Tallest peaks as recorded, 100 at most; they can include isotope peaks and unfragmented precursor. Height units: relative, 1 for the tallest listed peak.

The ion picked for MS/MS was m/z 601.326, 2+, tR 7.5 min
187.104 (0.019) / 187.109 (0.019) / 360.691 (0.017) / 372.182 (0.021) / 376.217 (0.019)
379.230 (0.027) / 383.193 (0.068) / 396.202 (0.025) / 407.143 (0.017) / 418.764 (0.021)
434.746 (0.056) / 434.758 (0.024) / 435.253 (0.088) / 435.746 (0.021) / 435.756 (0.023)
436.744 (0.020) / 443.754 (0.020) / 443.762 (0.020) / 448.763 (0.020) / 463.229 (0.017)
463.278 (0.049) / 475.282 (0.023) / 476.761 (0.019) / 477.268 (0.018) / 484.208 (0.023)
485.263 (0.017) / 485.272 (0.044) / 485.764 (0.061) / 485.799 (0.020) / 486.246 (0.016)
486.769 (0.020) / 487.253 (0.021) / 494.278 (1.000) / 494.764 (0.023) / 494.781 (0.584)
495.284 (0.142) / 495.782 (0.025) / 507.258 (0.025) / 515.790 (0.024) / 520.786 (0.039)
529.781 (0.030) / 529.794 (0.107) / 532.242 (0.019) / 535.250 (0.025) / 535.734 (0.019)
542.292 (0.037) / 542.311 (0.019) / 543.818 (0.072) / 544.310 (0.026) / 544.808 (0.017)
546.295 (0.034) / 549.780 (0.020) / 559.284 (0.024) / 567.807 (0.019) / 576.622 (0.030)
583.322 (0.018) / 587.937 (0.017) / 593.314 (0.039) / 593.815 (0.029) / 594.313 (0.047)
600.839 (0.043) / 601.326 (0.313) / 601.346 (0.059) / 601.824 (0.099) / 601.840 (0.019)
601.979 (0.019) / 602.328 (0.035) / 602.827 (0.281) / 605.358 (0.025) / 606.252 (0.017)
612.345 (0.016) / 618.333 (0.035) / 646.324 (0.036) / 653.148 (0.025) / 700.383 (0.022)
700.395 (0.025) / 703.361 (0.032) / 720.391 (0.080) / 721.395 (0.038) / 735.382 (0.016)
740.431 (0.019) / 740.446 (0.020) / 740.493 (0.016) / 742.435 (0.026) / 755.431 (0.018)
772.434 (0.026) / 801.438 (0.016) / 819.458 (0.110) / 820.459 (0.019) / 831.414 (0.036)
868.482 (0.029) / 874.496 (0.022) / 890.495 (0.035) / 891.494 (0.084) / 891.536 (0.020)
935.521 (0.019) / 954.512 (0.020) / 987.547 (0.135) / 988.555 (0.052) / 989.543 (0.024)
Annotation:
mz,ion
376.217,y3
605.358,y5
720.391,y6
819.458,y7
890.495,y8
987.547,y9
494.278,y9^2
543.818,y10^2
383.193,b4
954.512,b9
703.361,y6-NH3
801.438,y7-H2O
485.272,y9-H2O^2
485.764,y9-NH3^2
187.109,a2
601.326,precursor^2
494.781,y9^2+i
495.284,y9^2+2i
495.782,y9^2+3i
601.824,precursor^2+i
602.328,precursor^2+2i
721.395,y6+i
820.459,y7+i
988.555,y9+i
Sequence: DVPAVDKTKQT
Assignment confidence: 0.99
Modifications: none | Monoisotopic mass: 1200.6350 Da | Intensity explained: 56% | Cleavages seen: 8 of 10

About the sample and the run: Organism: Mus musculus. Sample conditions: material: pancreas; extract: endogenous peptide extract. Protease treatment was omitted before the peptides were measured. Recorded on timsTOF HT.